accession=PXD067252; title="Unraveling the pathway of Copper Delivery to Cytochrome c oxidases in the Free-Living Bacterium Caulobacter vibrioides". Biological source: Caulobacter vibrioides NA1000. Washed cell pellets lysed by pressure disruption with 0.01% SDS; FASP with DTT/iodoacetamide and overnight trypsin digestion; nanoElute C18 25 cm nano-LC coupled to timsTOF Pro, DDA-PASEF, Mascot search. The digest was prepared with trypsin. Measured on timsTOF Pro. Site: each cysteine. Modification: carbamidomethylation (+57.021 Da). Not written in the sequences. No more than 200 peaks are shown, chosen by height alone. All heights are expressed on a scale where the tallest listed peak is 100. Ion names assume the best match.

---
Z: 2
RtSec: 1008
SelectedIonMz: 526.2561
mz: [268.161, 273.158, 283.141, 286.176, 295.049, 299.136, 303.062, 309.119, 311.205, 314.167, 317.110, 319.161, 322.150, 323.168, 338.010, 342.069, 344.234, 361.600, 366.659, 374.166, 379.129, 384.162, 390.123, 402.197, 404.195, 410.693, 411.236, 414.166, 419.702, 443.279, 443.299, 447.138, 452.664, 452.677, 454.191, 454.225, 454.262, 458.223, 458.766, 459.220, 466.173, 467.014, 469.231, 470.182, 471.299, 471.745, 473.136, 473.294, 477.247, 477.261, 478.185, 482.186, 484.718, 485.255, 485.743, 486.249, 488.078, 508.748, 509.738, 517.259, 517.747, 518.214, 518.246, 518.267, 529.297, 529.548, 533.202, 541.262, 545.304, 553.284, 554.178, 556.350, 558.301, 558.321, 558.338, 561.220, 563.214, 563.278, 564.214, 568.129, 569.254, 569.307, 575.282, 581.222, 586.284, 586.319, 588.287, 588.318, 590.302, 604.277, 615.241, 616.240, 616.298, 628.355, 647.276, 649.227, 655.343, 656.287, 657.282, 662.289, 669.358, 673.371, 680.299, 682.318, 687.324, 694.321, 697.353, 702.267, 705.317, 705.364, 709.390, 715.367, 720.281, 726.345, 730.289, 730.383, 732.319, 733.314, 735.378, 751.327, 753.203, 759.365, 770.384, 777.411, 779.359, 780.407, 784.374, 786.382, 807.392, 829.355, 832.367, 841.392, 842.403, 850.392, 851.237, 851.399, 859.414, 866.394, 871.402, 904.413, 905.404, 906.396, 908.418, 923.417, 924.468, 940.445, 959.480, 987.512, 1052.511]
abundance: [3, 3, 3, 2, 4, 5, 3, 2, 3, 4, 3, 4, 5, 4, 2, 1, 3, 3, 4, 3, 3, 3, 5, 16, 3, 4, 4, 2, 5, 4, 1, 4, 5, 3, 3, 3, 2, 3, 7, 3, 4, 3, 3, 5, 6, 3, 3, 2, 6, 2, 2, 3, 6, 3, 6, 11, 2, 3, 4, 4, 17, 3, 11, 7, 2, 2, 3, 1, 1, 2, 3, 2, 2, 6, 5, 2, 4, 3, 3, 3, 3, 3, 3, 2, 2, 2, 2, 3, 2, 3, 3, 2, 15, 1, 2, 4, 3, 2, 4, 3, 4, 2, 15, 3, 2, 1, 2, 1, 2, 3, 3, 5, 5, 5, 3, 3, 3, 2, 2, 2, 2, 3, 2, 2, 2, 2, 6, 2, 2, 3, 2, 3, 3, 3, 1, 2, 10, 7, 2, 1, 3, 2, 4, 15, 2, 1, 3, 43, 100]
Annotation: 319.161 y3+ +DGK, 581.222 y5+ +DM[+15.9949], 680.299 y6+ +V, 779.359 y7+ +V, 866.394 y8+ +S, 923.417 y9+ +G, 273.158 b3+ +KGS, 471.299 b5+ +VV, 586.319 b6+ +D, 905.404 b9+ +M[+15.9949]DG, 402.197 y4-CH4SO+, 563.214 y5-H2O+, 616.298 y6-CH4SO+, 662.289 y6-H2O+, 715.367 y7-CH4SO+, 859.414 y9-CH4SO+, 906.396 y9-NH3+, 454.262 b5-NH3+, 669.358 b7-CH4SO+, 443.299 a5+, 517.259 precursor-H2O++, 517.747 precursor-NH3++, 518.246 precursor-NH3++ iso1
Sequences that fit:
1) KGSVVDM[+15.9949]DGK (90%)
PTMs: oxidation on M7; Monoisotopic mass: 1050.5016 Da; Backbone bonds with an ion: 8 of 9; Source protein: Elongation factor P (efp, B8H1A0); Species: Caulobacter vibrioides; Observed mass: 1050.498 Da; Residues whose order the peaks leave open: D8-G9